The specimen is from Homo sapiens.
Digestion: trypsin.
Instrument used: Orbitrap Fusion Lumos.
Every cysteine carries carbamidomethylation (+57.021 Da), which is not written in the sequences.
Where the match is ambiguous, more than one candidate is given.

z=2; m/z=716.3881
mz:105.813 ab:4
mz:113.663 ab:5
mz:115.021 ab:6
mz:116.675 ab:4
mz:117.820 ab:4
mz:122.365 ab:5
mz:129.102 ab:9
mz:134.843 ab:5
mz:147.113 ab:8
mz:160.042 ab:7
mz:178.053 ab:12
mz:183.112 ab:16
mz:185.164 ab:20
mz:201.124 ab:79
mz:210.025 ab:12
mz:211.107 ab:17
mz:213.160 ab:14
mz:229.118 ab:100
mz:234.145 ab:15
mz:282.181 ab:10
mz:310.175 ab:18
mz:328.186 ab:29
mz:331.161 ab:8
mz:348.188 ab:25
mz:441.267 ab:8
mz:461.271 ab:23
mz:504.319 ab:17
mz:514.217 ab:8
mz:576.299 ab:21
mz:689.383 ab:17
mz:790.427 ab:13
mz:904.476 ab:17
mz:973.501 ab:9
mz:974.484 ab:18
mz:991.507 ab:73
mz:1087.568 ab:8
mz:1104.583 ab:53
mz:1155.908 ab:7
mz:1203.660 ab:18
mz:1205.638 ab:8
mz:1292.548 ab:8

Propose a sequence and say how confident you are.
EVVLSNTLDLNSK
Reliability: almost certain, 99%
Runners-up: none

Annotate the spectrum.
y1 = 147.113, y2 = 234.145, y3 = 348.188, y4 = 461.271, y5 = 576.299, y6 = 689.383, y7 = 790.427, y8 = 904.476, y9 = 991.507, y10 = 1104.583, y11 = 1203.660, b2 = 229.118, b3 = 328.186, b4 = 441.267, y1-H2O = 129.102, y3-NH3 = 331.161, y9-H2O = 973.501, y9-NH3 = 974.484, y10-NH3 = 1087.568, b2-H2O = 211.107, b3-H2O = 310.175, a2 = 201.124, int(VL-CO) = 185.164, int(VL) = 213.160

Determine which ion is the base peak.
The ion b2 gives the peak at m/z 229.118; it corresponds to the first 2 residues (EV), charge 1+.

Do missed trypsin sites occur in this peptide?
There are none.